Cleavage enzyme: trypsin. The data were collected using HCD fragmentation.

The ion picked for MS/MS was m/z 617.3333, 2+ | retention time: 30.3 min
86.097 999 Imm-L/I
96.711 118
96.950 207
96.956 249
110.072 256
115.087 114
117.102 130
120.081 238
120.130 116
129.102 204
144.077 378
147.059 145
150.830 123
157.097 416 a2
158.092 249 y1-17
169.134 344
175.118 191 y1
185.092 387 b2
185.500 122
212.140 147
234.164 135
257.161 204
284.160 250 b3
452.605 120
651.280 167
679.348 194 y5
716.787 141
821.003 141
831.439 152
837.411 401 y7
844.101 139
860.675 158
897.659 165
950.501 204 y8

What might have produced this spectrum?
SPVLSANIYNR (firm)

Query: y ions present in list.
y1, y5, y7 and y8.

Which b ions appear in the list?
b2 and b3.